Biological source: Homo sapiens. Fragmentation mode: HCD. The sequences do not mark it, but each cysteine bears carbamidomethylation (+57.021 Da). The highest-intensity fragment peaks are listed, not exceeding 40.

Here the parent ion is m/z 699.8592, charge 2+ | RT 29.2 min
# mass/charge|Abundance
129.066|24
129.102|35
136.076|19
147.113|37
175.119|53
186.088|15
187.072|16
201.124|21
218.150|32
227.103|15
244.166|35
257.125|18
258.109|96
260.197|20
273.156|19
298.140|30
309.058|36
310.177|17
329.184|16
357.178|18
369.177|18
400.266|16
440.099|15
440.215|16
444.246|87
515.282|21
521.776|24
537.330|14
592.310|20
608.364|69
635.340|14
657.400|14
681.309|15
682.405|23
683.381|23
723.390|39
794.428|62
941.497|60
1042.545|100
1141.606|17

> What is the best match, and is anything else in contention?
1. AGEVTFADAHRPK (99%)

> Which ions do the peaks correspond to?
129.066: b2, 129.102: y1-H2O, 147.113: y1, 187.072: int. GE, 201.124: int. VT, 244.166: y2, 258.109: b3, 329.184: a4, 357.178: b4, 400.266: y3, 440.215: b5-H2O, 521.776: y9(2+), 537.330: y4, 608.364: y5, 723.390: y6, 794.428: y7, 941.497: y8, 1042.545: y9, 1141.606: y10